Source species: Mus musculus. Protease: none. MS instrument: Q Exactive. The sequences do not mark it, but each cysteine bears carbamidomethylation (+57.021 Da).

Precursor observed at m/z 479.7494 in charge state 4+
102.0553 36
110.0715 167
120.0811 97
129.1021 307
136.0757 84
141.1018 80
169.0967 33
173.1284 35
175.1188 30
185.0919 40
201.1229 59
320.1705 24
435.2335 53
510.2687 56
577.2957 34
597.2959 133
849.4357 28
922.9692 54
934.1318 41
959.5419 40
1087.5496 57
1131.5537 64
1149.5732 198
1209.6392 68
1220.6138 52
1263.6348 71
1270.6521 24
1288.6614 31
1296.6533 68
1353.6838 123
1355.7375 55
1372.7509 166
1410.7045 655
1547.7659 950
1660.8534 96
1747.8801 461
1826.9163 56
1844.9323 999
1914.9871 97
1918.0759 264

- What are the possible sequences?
    APSIHGGSGGRGVSVSSTRF (prob. 0.99)

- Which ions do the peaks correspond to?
  y4 (510.2687), y5 (597.2959), y12 (1209.6392), y13 (1296.6533), y14 (1353.6838), y15 (1410.7045), y16 (1547.7659), y17 (1660.8534), y18 (1747.8801), y19 (1844.9323), y19^2 (922.9692), b2 (169.0967), b14 (1220.6138), y19-18 (1826.9163), a2 (141.1018), int SI-28 (173.1284), int PS (185.0919), int SI (201.1229), int PSIH (435.2335), immonium H (110.0715), immonium F (120.0811)